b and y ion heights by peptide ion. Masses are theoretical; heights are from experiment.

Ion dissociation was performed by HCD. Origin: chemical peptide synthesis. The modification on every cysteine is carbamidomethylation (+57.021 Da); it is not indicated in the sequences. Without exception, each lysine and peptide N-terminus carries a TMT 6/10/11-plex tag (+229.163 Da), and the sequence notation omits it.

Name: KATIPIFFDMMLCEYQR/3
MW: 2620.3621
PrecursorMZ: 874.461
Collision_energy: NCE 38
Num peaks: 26
175.119 14 y1
294.218 3 b1^2
303.178 4 y2
329.736 11 b2^2
380.260 85 b3^2
436.802 100 b4^2
466.241 12 y3
485.328 25 b5^2
541.871 57 b6^2
587.428 8 b1
595.283 5 y4
615.405 24 b7^2
658.465 7 b2
688.939 5 b8^2
746.452 51 b9^2
755.314 18 y5
759.513 27 b3
811.973 5 b10^2
868.398 21 y6
872.597 32 b4
999.439 19 y7
1082.734 4 b6
1130.479 23 y8
1245.506 21 y9
1392.574 13 y10
1539.643 10 y11

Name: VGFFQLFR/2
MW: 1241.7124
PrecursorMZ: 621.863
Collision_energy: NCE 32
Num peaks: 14
175.119 100 y1
322.187 9 y2
329.239 56 b1
386.260 17 b2
435.271 7 y3
533.328 47 b3
563.330 6 y4
680.397 36 b4
710.398 13 y5
808.456 93 b5
857.467 9 y6
914.488 98 y7
921.540 74 b6
1068.608 41 b7

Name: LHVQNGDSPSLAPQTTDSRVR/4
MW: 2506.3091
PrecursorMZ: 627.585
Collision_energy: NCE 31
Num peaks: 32
175.119 14 y1
240.660 7 b2^2
259.164 10 y4^2
290.194 7 b3^2
343.254 10 b1
354.224 41 b4^2
411.245 17 b5^2
439.756 17 b6^2
476.592 14 y13^3
480.313 59 b2
497.269 34 b7^2
505.602 3 y14^3
517.320 10 y4
530.281 31 y9^2
540.785 24 b8^2
565.799 21 y10^2
579.382 34 b3
589.312 7 b9^2
622.341 24 y11^2
632.828 7 b10^2
665.857 24 y12^2
707.440 10 b4
714.384 100 y13^2
733.395 3 y6
757.900 69 y14^2
815.413 21 y15^2
843.924 28 y16^2
900.945 52 y17^2
964.975 10 y18^2
993.531 7 b7
1059.554 7 y9
1080.564 10 b8